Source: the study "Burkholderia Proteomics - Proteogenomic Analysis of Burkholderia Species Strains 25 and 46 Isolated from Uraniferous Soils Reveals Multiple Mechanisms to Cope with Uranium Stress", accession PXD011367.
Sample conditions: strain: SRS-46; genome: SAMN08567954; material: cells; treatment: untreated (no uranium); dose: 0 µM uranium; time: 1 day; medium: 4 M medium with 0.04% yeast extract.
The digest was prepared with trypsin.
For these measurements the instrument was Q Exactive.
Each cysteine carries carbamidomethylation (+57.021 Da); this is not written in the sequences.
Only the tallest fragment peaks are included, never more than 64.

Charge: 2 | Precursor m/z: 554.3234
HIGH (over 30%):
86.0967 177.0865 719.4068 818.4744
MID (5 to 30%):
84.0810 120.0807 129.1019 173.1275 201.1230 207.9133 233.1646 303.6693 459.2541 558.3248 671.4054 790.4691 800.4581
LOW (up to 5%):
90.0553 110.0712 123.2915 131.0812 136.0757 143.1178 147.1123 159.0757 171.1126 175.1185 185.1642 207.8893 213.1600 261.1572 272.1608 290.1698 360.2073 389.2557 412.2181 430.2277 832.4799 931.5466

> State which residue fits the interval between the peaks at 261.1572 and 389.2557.
Measured gap 128.0985 versus residue mass 128.0950: a match to lysine (K).

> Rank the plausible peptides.
FLKTTGAVLSA
Assignment confidence: near certain, 99%
Alternative assignments: none

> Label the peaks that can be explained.
90.0553 (y1 +A), 177.0865 (y2 +S), 290.1698 (y3 +L), 261.1572 (b2 +FL), 389.2557 (b3 +K), 719.4068 (b7), 360.2073 (b7(2+)), 818.4744 (b8 +V), 159.0757 (y2-18), 272.1608 (y3-18), 800.4581 (b8-18), 233.1646 (a2), 143.1178 (internal AV-28), 171.1126 (internal AV), 173.1275 (internal LS-28), 185.1642 (internal VL-28), 201.1230 (internal LS), 213.1600 (internal VL), 84.0810 (Imm-K-17), 86.0967 (Imm-L/I), 120.0807 (Imm-F)

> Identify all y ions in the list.
y1, y2 and y3.

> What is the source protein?
Large ribosomal subunit protein uL24 (rplX, A0A081V0X5, Burkholderia cepacia), residues 92 to 102; number of other genes with the same peptide: 1.